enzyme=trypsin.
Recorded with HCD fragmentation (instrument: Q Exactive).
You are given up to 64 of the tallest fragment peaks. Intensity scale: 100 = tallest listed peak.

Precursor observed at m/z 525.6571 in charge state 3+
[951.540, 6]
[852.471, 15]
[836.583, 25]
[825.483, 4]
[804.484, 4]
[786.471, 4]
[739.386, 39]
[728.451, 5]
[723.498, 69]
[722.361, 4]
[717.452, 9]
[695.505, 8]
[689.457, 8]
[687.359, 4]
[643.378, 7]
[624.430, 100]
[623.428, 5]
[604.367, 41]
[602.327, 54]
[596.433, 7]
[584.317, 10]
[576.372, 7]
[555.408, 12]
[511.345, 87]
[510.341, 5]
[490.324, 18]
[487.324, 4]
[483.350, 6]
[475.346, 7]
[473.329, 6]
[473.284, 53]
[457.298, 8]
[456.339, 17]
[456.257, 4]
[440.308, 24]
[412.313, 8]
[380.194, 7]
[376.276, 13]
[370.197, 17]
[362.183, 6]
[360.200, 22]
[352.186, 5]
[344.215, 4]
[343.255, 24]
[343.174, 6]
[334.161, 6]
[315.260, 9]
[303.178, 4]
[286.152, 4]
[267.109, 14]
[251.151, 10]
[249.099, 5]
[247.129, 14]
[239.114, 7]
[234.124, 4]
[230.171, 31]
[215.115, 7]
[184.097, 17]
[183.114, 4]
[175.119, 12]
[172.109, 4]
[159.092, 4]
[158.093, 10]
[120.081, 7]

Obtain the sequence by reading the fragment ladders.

The precursor at m/z 525.6571 with charge 3+ has a neutral mass of 1573.949 Da.

y series from the C-terminal end, starting value H2O + H+ (19.018):
y1 175.119: +156.101 = R
y? 303.178: +128.059 = possibly Q, or A + G (order not shown)
y? 360.200: +57.022 = G
y? 473.284: +113.084 = L/I
y? 602.327: +129.043 = E
y? 739.386: +137.059 = H
y? 852.471: +113.085 = L/I
y? 951.540: +99.069 = V
What is left from the last y ion to MH+: 623.42 = a stretch that the mass alone does not identify

The b ladder begins at 1.007 (a proton) and is read from the N-terminus:
b2 440.308: +439.301 = possibly L/I + P, after taking off the terminal +229.16 (order not shown)
b3 511.345: +71.037 = A
b4 624.430: +113.085 = L/I
b5 723.498: +99.068 = V
b6 836.583: +113.085 = L/I

These singly charged ions give only part of the sequence: [439.301 Da]ALVLHELG[128.059 Da]R. L = Leu or Ile.

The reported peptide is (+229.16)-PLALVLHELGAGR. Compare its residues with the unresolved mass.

The gap of 439.301 is (+229.16)-PL, calculated 439.300.
The gap of 128.059 is AG, calculated 128.059.
Total: 1573.951 Da calculated, 1573.949 Da from the precursor.

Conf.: 99%
Fragment assignments:
ion	m/z
y1-NH3	158.093
y1	175.119
y2-NH3	215.115
tag ion	230.171
int(HE-CO)	239.114
int(HE-H2O)	249.099
int(LH)	251.151
int(HE)	267.109
y3-NH3	286.152
y3	303.178
y4-NH3	343.174
y4	360.200
int(LHE-H2O)	362.183
y7++	370.197
int(LHE)	380.194
a2	412.313
b2	440.308
y5-NH3	456.257
y5	473.284
a3	483.350
b7++	487.324
b3	511.345
y6-H2O	584.317
a4	596.433
y6	602.327
b4	624.430
a5	695.505
y7-NH3	722.361
b5	723.498
y7	739.386
b6	836.583
y8	852.471
y9	951.540